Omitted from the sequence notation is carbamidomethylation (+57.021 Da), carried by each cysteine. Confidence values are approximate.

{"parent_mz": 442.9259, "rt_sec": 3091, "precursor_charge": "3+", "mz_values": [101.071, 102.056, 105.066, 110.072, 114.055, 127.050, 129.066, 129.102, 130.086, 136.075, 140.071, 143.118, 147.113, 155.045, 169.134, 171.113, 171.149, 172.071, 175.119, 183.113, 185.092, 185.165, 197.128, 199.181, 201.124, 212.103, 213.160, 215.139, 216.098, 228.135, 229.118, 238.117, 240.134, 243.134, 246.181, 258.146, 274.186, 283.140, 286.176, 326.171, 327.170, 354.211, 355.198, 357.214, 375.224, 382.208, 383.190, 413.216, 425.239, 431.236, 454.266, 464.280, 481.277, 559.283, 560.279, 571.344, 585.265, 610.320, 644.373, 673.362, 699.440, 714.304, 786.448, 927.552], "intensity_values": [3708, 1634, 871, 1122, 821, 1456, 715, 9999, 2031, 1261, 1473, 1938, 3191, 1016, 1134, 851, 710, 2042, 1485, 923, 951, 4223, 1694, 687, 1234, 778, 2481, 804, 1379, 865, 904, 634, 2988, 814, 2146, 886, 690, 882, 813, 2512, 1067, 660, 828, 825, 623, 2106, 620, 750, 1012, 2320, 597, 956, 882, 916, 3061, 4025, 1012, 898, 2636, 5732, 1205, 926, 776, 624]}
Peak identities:
147.113: y1 +K
246.181: y2 +V
375.224: y3 +E
571.344: y5 +PV
286.176: y5++
699.440: y6 +K
927.552: y8 +VE
464.280: y8++
129.102: y1-H2O
130.086: y1-NH3
357.214: y3-H2O
212.103: b2-H2O
283.140: b3-H2O
382.208: b4-H2O
383.190: b4-NH3
481.277: b5-H2O
610.320: b6-H2O
101.071: a1
326.171: internal PVE
355.198: internal EKP
425.239: internal PVEV
454.266: internal VEKP
102.056: imm(E)
Putative peptide: QTAVVEKPVEVK (confidence 99%)
Modifications: none | Calculated monoisotopic mass: 1325.7555 Da | Precursor mass error: +0.3 ppm | Share of listed intensity explained: 42% | Backbone bonds with an ion: 6 of 11 | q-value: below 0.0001 | From protein: Cytochrome c oxidase subunit 6b-1 (LOC100794661, I1MAW4) | Taxon: Glycine max
Probably co-isolated: VLLEAQGR (2+), giving y1 175.119, b2 213.160, y4 431.236, y5 560.279, y6 673.362, y7 786.448

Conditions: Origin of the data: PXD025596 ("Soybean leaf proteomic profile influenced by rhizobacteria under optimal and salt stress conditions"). Sample: Glycine max. Soybean seeds were inoculated with the rhizobacteria Rhizobium sp. SL42, Hydrogenophaga sp. SL48, or both, with or without Bradyrhizobium japonicum, and grown under optimal or 150 mM NaCl conditions. Leaf proteomes were compared between inoculated and control plants to study growth promotion and salt stress responses. The sample: material: leaf; setting: growth chamber, vermiculite; time: 28 days after planting. Enzyme used for proteolysis: trypsin. The spectra were recorded on Q Exactive HF.